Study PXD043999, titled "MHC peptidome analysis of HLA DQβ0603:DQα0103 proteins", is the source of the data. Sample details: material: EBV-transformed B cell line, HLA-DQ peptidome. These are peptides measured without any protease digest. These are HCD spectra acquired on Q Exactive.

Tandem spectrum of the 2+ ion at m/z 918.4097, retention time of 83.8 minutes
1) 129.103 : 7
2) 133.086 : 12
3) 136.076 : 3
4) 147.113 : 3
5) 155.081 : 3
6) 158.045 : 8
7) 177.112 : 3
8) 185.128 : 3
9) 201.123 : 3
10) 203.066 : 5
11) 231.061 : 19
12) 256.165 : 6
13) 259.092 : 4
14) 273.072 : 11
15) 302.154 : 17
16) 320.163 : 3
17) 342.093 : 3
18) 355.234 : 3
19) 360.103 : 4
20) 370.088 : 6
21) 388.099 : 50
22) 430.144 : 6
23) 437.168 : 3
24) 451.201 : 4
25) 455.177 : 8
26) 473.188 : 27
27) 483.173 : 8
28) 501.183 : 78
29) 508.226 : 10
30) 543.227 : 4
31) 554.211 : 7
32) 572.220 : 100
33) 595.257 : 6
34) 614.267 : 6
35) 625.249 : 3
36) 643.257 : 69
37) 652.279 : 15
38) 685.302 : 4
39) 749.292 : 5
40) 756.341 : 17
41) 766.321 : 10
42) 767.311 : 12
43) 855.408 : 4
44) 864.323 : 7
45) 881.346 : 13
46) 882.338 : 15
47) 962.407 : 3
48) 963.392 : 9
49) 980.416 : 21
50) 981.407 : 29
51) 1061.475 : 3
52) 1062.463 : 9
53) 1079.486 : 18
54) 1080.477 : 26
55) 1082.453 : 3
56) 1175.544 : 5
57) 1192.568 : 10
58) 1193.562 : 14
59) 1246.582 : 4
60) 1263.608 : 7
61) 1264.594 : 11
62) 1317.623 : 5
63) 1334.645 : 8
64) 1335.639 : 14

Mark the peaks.
y8 (767.311) | y9 +D (882.338) | y10 +V (981.407) | y11 +V (1080.477) | y12 +L (1193.562) | y13 +A (1264.594) | y14 +A (1335.639) | b1 +[Acetyl]-D (158.045) | b2 +D (273.072) | b3 +D (388.099) | b4 +I (501.183) | b5 +A (572.220) | b6 +A (643.257) | b7 +L (756.341) | b8 +V (855.408) | y2-NH3 (201.123) | y11-H2O (1062.463) | y12-H2O (1175.544) | y13-H2O (1246.582) | y14-H2O (1317.623) | b3-H2O (370.088) | b4-H2O (483.173) | b5-H2O (554.211) | b6-H2O (625.249) | a3 (360.103) | a4 (473.188) | int IA (185.128) | int DD-CO (203.066) | int DD (231.061) | int IAA (256.165) | int AALV (355.234)

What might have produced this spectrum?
{"[Acetyl]-DDDIAALVVDNGSGMCKA": "99%"}

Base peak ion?
For m/z 572.220, the assignment is b5: the first 5 residues (DDDIA), charge 1+.

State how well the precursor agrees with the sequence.
The error is -1.6 ppm relative to the theoretical m/z of 918.4111.

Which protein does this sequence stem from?
Actin, cytoplasmic 1 (ACTB, P60709), residues 2 to 19.